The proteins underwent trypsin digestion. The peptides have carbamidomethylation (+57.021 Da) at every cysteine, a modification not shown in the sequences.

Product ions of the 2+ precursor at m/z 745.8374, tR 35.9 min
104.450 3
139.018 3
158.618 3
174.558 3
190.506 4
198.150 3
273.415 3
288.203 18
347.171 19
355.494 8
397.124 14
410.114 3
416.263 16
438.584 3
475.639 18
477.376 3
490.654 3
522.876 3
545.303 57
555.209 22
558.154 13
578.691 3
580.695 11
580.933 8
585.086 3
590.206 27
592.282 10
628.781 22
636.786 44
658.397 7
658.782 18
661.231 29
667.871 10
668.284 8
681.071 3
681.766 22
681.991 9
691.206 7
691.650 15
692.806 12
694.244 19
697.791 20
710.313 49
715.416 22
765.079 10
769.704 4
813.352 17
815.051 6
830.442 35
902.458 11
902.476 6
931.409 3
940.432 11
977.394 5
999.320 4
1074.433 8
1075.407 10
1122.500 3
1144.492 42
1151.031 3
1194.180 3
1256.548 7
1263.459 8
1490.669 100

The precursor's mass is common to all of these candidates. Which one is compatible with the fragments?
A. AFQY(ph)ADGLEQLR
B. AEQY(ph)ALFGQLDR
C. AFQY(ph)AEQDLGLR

A fits best.

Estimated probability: 0.99
Peaks accounted for:
parent	1490.669
y4	545.303
y11++	710.313
y10++	636.786
y9	1144.492
y7	830.442
b5	661.231
b4	590.206
y6	715.416
b3	347.171
y2	288.203
y3	416.263
b9	1075.407
y5	658.397